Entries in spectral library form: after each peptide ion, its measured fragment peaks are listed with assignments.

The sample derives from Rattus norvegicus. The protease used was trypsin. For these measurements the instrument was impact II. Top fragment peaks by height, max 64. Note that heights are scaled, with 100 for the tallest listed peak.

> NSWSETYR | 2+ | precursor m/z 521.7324
	(157.059,7%)
	(184.074,6%) <b2-H2O>
	(186.072,5%)
	(188.119,5%)
	(196.045,4%)
	(201.122,12%)
	(202.083,5%) <b2>
	(202.757,4%)
	(206.127,6%)
	(211.079,8%)
	(217.080,5%)
	(218.116,6%)
	(226.009,5%)
	(231.087,5%)
	(241.095,5%)
	(246.127,5%)
	(250.899,5%)
	(257.683,8%)
	(262.162,6%)
	(266.098,7%)
	(280.704,5%)
	(288.201,5%)
	(292.101,6%)
	(308.121,6%)
	(321.164,7%)
	(334.652,5%)
	(354.123,5%)
	(356.123,4%)
	(358.679,4%)
	(359.134,4%)
	(359.210,5%)
	(359.236,4%)
	(371.124,8%)
	(388.160,5%) <b3>
	(390.203,7%)
	(402.168,5%)
	(408.210,4%)
	(425.247,4%)
	(439.227,10%) <y3>
	(447.185,13%)
	(456.194,4%) <y7-NH3++>
	(463.189,4%)
	(486.263,6%)
	(499.309,7%)
	(500.182,6%)
	(507.370,4%)
	(512.066,5%)
	(536.184,5%)
	(550.336,6%)
	(554.255,5%)
	(568.271,8%) <y4>
	(584.253,5%)
	(619.286,4%)
	(637.315,4%)
	(655.305,100%) <y5>
	(682.296,5%)
	(779.240,4%)
	(779.399,5%)
	(804.334,6%)
	(811.384,4%)
	(828.474,5%)
	(841.384,44%) <y6>
	(930.439,6%)
	(938.402,9%)
Confidence: fairly confident, 95%

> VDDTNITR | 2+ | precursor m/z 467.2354
	(182.121,12%)
	(187.112,12%)
	(199.072,18%)
	(226.114,6%)
	(231.059,7%)
	(241.083,8%)
	(246.182,11%)
	(256.168,10%)
	(259.146,23%)
	(269.958,7%)
	(270.198,9%)
	(276.169,12%) <y2>
	(282.144,10%)
	(307.019,13%)
	(330.125,8%) <b3>
	(337.681,9%)
	(338.051,7%)
	(351.166,6%)
	(354.216,9%)
	(358.169,12%)
	(358.195,19%)
	(364.151,6%)
	(368.710,8%)
	(372.152,13%)
	(385.135,6%)
	(387.153,7%)
	(389.254,18%) <y3>
	(392.166,8%)
	(395.207,6%)
	(403.136,11%)
	(403.193,6%)
	(407.140,7%)
	(409.230,10%)
	(413.096,10%)
	(423.690,14%)
	(446.237,8%)
	(457.146,10%)
	(458.271,8%)
	(503.292,13%) <y4>
	(505.061,7%)
	(540.200,11%)
	(545.299,21%)
	(549.250,8%)
	(562.317,12%)
	(588.325,9%)
	(594.326,6%)
	(602.326,21%)
	(604.343,22%) <y5>
	(604.350,27%)
	(681.250,7%)
	(683.251,7%)
	(685.326,15%)
	(702.429,7%)
	(715.376,17%)
	(719.383,41%) <y6>
	(791.379,6%)
	(816.394,12%) <y7-H2O>
	(818.383,9%)
	(834.393,100%) <y7>
	(837.325,11%)
	(845.392,10%)
	(880.392,7%)
	(899.372,10%)
	(903.393,7%)
Confidence: confident, 99%